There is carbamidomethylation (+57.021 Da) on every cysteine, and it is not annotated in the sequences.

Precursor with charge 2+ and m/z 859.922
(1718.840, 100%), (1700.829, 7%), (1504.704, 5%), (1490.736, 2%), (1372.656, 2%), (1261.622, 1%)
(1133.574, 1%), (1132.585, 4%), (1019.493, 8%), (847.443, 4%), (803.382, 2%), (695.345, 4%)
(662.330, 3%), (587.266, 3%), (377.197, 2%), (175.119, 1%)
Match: LTDQEIGDGKGLDMAR [very strong]
Formula: C70H119N21O27S
Intensity explained: 93%
Species: Homo sapiens
Observed mass: 1717.829 Da
Stretches of unproven order: G7-D8, G9-K10, G11-D13, M14-A15
Interpreted peaks:
mz,ion
175.12,y_1
377.20,y_3
587.27,b_5
662.33,y_6
695.35,y_13(2+)
803.38,y_15(2+)
847.44,y_8
1019.49,y_10
1132.59,y_11
1261.62,y_12
1372.66,y_13-NH3
1504.70,y_14
1718.84,prec

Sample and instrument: The sample originates from Homo sapiens. The proteins were cleaved with trypsin. The peptides were measured on Q Exactive Plus. Note that fragments of known charge are reported as if singly charged.